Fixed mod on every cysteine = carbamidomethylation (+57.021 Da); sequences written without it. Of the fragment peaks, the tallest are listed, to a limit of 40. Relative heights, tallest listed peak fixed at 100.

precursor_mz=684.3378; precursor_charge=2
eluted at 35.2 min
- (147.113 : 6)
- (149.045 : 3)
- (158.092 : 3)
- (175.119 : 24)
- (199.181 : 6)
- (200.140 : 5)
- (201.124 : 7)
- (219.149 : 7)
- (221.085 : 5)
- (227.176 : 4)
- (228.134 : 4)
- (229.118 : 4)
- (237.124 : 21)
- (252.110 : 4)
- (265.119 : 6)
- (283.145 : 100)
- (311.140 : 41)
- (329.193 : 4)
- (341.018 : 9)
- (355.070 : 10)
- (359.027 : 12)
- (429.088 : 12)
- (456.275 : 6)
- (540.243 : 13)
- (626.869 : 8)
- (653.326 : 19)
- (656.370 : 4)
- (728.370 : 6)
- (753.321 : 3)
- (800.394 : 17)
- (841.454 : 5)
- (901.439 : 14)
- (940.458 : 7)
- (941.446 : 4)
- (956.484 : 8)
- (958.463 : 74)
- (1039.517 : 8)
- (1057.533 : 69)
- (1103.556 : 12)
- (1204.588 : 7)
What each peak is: 175.119 is y1 +R, 540.243 is y4 +SYD, 653.326 is y5 +L, 800.394 is y6 +F, 901.439 is y7 +T, 958.463 is y8 +G, 1057.533 is y9 +V, 311.140 is b2 +YF, 158.092 is y1-NH3, 940.458 is y8-H2O, 941.446 is y8-NH3, 1039.517 is y9-H2O, 283.145 is a2, 201.124 is int LS
Rank 1: YFVGTFLSYDR
Conf.: very high
Molecular formula: C66H90N14O18
Calculated mass: 1366.6558 Da
Precursor mass error: +3.9 ppm
Matched intensity: 69%
Cleavages seen: 7 of 10

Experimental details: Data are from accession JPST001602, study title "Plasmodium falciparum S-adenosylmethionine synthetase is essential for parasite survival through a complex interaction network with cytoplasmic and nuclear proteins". Sample details: organism: Plasmodium falciparum; strain: NF54; extract: streptavidin pull-down of biotinylated proteins; method: nanoLC-MS/MS Orbitrap Exploris 480 DDA positive mode. The sample was digested using trypsin. Fragmentation was done with HCD.